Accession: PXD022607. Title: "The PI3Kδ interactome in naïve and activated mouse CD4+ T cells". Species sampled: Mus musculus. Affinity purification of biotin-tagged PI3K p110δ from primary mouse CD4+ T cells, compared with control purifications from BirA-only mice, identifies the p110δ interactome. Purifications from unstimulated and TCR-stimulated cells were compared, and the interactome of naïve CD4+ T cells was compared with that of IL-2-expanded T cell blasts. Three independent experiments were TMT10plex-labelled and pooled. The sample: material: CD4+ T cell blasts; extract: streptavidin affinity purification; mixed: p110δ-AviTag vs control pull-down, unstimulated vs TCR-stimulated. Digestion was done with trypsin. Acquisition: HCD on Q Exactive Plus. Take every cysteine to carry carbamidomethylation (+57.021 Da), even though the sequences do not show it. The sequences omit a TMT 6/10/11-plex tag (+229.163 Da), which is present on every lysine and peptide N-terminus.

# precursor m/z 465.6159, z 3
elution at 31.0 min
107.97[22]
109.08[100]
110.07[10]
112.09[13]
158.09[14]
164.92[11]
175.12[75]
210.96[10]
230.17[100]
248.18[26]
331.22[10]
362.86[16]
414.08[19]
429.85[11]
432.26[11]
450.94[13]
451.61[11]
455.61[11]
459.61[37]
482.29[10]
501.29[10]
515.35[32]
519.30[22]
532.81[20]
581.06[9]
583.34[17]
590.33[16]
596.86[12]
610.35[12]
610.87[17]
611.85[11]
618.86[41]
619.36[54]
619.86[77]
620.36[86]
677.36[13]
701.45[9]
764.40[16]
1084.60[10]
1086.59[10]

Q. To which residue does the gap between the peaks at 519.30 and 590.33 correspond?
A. A gap of 71.03 fits alanine (A), residue mass 71.04.

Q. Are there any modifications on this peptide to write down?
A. No, nothing to report.

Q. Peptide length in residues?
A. It contains 9 residues.

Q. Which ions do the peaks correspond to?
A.
intact tag	230.17
y1	175.12
prec-H2O³⁺	459.61
y2-NH3	515.35
b3	519.30
y8²⁺	532.81
b8²⁺	610.87
b4	590.33
b6	764.40
y1-NH3	158.09
b5	677.36
immonium R-NH3	112.09
b2	432.26
b1	331.22
b3-H2O	501.29
y7²⁺	482.29
y4-NH3	701.45

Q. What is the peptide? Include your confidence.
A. TTSASSVKR - almost certain